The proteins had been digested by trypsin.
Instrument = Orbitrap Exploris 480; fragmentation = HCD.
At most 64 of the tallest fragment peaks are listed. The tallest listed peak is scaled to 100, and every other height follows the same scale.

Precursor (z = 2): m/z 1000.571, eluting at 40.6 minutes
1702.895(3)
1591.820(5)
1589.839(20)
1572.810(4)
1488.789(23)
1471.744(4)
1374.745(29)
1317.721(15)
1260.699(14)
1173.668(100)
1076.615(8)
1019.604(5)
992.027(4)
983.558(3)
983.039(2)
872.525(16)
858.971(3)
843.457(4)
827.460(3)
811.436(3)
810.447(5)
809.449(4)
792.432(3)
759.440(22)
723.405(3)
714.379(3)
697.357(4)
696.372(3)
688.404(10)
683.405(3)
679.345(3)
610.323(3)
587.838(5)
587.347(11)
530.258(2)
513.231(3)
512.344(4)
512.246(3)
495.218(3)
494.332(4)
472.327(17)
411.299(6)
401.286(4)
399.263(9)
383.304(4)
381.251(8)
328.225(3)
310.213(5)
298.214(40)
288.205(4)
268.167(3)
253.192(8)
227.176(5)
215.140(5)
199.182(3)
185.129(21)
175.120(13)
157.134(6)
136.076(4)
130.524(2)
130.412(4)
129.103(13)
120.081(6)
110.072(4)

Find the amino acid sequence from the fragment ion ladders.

The precursor has m/z 1000.571 and charge 2+, which gives a neutral mass of 1999.127 Da.

y series read C-terminus first; origin at water plus a proton (19.018):
y1 175.120: +156.102 = R
y2 288.205: +113.085 = L/I
y3 401.286: +113.081 = L/I
y4 472.327: +71.041 = A
y6 688.404: +216.077 = a gap, perhaps C + L/I, or D + T, or E + S
y7 759.440: +71.036 = A
y8 872.525: +113.085 = L/I
y10 1076.615: +204.090 = a gap, perhaps F + G
y11 1173.668: +97.053 = P
y12 1260.699: +87.031 = S
y13 1317.721: +57.022 = G
y14 1374.745: +57.024 = G
y15 1488.789: +114.044 = N
y16 1589.839: +101.050 = T
Going from the last y ion to the whole peptide (MH+): 410.30 = an open gap

Take a proton (1.007) as the start and read the b series from the N-terminus:
b2 185.129: +184.122 = a gap, perhaps A + L/I
b3 298.214: +113.085 = L/I
b4 411.299: +113.085 = L/I
b5 512.344: +101.045 = T
b7 683.405: +171.061 = a gap, perhaps G + N
b9 827.460: +144.055 = a gap, perhaps G + S

That gives {184.122}LLTNGGSP{204.090}LA{216.077}ALLR; these steps do not settle the rest. Read L as L or I.

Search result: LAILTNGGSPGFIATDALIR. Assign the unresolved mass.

The gap of 184.122 is LA, calculated 184.121.
The gap of 204.090 is GF, calculated 204.090.
The gap of 216.077 is TD, calculated 216.075.
The whole peptide comes to 1999.110 Da, against 1999.127 measured.

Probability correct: 99%
Marked peaks: 120.081 (immonium F), 157.134 (a2), 175.120 (y1), 185.129 (b2), 199.182 (internal-IL-CO), 215.140 (internal-LT), 227.176 (internal-IL), 288.205 (y2), 298.214 (b3), 310.213 (internal-ILT-H2O), 328.225 (internal-ILT), 383.304 (a4), 399.263 (internal-AILT), 401.286 (y3), 411.299 (b4), 472.327 (y4), 494.332 (b5-H2O), 512.344 (b5), 683.405 (b7), 688.404 (y6), 723.405 (b8-NH3), 759.440 (y7), 809.449 (b9-H2O), 810.447 (b9-NH3), 827.460 (b9), 843.457 (y17-NH3++), 872.525 (y8), 1076.615 (y10), 1173.668 (y11), 1260.699 (y12), 1317.721 (y13), 1374.745 (y14), 1488.789 (y15), 1572.810 (y16-NH3), 1589.839 (y16)